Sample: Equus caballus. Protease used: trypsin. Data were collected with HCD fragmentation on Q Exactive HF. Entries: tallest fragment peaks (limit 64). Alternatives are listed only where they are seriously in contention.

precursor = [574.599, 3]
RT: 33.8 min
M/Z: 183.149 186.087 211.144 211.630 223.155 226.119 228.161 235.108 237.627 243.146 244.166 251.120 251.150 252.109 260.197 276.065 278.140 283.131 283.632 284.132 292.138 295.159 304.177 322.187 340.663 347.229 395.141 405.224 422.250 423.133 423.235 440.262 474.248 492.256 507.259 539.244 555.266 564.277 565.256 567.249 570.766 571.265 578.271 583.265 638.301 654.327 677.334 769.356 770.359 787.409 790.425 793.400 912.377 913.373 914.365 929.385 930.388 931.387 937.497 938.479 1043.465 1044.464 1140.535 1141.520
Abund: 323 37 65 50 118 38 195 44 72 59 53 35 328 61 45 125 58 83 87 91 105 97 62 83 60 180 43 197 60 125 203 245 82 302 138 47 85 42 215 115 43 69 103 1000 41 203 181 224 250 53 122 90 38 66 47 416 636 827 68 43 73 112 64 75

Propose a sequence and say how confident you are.
HLATC[+57.0215]PLC[+57.0215]DFC[+57.0215]SLK
Reliability: 99%

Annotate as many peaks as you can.
183.149 -> internal PL-28, 211.144 -> internal PL, 223.155 -> a2, 251.150 -> b2, 260.197 -> y2, 276.065 -> internal C[+57.0215]D, 283.131 -> b5-18^2, 292.138 -> b5^2, 304.177 -> b3-18, 322.187 -> b3, 340.663 -> b6^2, 347.229 -> y3, 395.141 -> internal FC[+57.0215]S, 405.224 -> b4-18, 423.133 -> internal C[+57.0215]DF, 423.235 -> b4, 507.259 -> y4, 565.256 -> b5-18, 583.265 -> b5, 654.327 -> y5, 769.356 -> y6, 793.400 -> b7, 929.385 -> y7
Likely co-fragmented peptide: HNPTGAVLFMGQINKP (3+, m/z 575.30): 244.166 -> y2, 252.109 -> b2, 578.271 -> b6, 677.334 -> b7, 787.409 -> y7, 790.425 -> b8